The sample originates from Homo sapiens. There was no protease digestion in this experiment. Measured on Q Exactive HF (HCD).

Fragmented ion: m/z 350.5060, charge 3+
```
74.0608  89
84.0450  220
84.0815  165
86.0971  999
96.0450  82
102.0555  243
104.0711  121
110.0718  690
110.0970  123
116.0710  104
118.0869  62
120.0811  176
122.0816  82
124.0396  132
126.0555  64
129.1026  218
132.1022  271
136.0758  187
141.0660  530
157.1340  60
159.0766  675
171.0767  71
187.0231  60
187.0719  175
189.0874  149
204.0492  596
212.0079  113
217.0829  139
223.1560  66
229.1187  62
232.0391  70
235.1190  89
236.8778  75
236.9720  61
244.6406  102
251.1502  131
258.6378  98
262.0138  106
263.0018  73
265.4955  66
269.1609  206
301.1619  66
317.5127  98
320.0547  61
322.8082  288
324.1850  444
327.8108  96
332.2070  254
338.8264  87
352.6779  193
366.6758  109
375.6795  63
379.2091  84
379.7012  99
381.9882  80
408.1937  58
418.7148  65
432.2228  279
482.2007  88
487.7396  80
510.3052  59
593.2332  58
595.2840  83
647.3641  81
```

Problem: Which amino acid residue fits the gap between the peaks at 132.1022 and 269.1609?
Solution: Difference 137.0587, in line with histidine (H) (residue mass 137.0589).

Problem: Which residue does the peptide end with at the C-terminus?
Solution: It is leucine or isoleucine (L/I).

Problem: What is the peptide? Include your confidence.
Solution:
1) GESEHQLHL (99%)

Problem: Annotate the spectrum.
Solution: 84.0450 -> Imm-E-H2O; 86.0971 -> Imm-L/I; 102.0555 -> Imm-E; 110.0718 -> Imm-H; 132.1022 -> y1; 159.0766 -> a2; 187.0719 -> b2; 251.1502 -> y2-H2O; 269.1609 -> y2; 324.1850 -> y5(2+); 379.2091 -> int. HQL; 379.7012 -> y6-H2O(2+); 432.2228 -> y7(2+); 482.2007 -> int. SEHQ; 487.7396 -> y8-H2O(2+); 510.3052 -> y4; 647.3641 -> y5